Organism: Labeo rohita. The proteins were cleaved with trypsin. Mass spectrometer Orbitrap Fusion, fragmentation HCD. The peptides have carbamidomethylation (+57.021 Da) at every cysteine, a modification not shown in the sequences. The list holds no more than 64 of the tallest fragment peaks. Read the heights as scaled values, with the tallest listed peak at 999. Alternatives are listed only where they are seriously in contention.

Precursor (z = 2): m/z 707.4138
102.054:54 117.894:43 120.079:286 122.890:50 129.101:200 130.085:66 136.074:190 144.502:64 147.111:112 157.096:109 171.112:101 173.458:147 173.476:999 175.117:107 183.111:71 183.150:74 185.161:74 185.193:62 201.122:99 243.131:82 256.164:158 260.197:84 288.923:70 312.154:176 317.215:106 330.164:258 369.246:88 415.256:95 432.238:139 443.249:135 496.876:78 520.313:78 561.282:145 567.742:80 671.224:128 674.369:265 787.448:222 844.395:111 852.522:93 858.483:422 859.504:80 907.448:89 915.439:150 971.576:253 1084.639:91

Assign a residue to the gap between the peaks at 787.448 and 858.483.
The residue mass of alanine (A) is 71.037, which matches the gap of 71.035.

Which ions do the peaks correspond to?
147.111 y(1) +K; 260.197 y(2) +L; 317.215 y(3) +G; 432.238 y(4) +N[+0.9840]; 561.282 y(5) +E; 674.369 y(6) +L; 787.448 y(7) +I; 858.483 y(8) +A; 971.576 y(9) +L; 1084.639 y(10) +L; 201.122 b(2) +IS; 330.164 b(3) +E; 443.249 b(4) +L; 129.101 y(1)-H2O; 130.085 y(1)-NH3; 183.111 b(2)-H2O; 312.154 b(3)-H2O; 102.054 Imm-E

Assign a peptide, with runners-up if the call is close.
ISELLAILEN[+0.9840]GLK
Match confidence: 0.99
Also possible: -

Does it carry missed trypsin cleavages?
Missed sites: 0.

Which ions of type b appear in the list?
b2, b3 and b4.

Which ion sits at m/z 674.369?
m/z 674.369 is y(6): the last 6 residues (LENGLK), charge 1+.

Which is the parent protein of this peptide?
Calmodulin (ROHU_025916, A0A498MFQ8), residues 72 to 84; number of other genes with the same peptide: 1.